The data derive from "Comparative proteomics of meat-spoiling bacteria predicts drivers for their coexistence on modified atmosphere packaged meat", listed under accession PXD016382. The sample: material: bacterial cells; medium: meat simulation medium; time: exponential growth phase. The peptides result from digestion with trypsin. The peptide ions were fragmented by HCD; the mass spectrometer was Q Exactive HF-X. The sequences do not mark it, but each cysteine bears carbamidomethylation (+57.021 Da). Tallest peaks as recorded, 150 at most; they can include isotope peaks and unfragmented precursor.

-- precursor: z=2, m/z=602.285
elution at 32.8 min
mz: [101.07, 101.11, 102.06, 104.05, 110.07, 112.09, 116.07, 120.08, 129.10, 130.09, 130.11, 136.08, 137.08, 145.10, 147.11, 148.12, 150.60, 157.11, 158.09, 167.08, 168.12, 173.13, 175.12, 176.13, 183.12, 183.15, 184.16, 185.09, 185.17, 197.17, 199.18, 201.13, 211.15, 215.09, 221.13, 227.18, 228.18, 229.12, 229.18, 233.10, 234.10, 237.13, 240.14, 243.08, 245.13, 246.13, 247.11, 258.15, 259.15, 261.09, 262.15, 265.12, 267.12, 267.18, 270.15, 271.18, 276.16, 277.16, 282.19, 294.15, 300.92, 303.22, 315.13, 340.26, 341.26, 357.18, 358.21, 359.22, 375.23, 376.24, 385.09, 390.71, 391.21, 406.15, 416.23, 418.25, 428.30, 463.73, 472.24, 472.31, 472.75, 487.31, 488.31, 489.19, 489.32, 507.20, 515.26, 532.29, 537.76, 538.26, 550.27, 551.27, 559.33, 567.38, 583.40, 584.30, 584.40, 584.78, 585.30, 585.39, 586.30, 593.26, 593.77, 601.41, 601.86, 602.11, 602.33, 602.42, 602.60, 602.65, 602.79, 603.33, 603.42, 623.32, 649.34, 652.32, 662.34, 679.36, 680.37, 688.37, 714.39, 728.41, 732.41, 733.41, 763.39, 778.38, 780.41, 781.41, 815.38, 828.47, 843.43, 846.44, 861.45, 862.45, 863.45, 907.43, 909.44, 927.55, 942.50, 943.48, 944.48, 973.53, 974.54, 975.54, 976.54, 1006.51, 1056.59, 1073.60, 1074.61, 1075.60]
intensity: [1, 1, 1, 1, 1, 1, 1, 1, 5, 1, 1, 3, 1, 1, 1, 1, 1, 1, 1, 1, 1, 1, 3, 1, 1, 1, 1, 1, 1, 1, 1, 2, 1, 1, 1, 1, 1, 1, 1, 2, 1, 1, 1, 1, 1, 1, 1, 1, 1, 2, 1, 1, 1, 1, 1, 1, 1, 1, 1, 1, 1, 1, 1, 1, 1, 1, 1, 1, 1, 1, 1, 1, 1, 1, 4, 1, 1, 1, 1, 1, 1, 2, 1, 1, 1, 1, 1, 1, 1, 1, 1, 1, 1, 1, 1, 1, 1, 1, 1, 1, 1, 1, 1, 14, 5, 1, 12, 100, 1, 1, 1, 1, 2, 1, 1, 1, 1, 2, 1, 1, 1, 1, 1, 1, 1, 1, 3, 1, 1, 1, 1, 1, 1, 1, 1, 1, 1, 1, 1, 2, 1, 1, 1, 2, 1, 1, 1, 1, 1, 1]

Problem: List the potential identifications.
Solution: EMYTFNDRK
Estimated probability: 99%

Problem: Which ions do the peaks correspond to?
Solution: y1 at 147.11, y2 at 303.22, y3 at 418.25, y4 at 532.29, y5 at 679.36, y6 at 780.41, y6 2+ at 390.71, y7 at 943.48, y7 2+ at 472.24, y8 2+ at 537.76, b2 at 261.09, y1-H2O at 129.10, y1-NH3 at 130.09, y4-NH3 at 515.26, y5-NH3 at 662.34, y6-NH3 at 763.39, y7-NH3 2+ at 463.73, b2-H2O at 243.08, b3-H2O at 406.15, b4-H2O at 507.20, a1 at 102.06, a2 at 233.10, p-NH3 2+ at 593.77, K immonium at 101.11, M immonium at 104.05, R-NH3 immonium at 112.09, F immonium at 120.08, Y immonium at 136.08, y1-H2O 13C at 130.11, Y immonium 13C at 137.08, y1 13C at 148.12, a2 13C at 234.10, y6 2+ 13C at 391.21, y7 2+ 13C at 472.75, y8 2+ 13C at 538.26, y5 13C at 680.37, y6 13C at 781.41, y7 13C at 944.48